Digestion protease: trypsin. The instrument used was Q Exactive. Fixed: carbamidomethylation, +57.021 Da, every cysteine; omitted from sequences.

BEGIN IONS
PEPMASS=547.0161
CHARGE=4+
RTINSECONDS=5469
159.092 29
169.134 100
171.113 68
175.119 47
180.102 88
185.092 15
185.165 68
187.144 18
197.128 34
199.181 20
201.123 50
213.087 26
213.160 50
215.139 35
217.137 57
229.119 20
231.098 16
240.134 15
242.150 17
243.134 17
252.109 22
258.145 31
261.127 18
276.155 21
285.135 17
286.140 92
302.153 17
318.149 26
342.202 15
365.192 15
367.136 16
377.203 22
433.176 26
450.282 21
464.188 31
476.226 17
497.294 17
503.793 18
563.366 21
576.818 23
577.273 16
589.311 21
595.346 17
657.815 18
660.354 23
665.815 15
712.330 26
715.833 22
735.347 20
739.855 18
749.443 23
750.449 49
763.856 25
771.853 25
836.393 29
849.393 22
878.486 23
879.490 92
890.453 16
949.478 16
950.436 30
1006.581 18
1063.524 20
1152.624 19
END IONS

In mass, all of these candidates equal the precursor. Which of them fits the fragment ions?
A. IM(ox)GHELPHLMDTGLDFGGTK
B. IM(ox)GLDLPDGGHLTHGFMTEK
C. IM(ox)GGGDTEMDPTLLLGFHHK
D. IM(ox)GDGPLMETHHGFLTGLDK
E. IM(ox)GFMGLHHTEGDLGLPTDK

Best fit: B
Matched b and y fragment ions: 2 for A, 10 for B, 2 for C, 3 for D and 2 for E.

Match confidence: almost certain
Marked peaks: [(180.10, "y(3)-H2O^2+"), (197.13, "b(2)-CH4SO"), (258.15, "y(2)-H2O"), (950.44, "y(8)"), (712.33, "y(6)"), (318.15, "b(3)"), (763.86, "y(14)^2+"), (849.39, "y(7)"), (377.20, "y(3)"), (276.16, "y(2)"), (1063.52, "y(9)"), (261.13, "b(2)"), (657.82, "y(12)^2+"), (595.35, "b(6)-CH4SO")]
Another precursor seems to contribute: VLEWIFKR, 2+, precursor 545.82. Ions: y(1) 175.12, b(2) 213.16, b(3) 342.20, y(3) 450.28, y(4) 563.37, y(5) 749.44, y(6) 878.49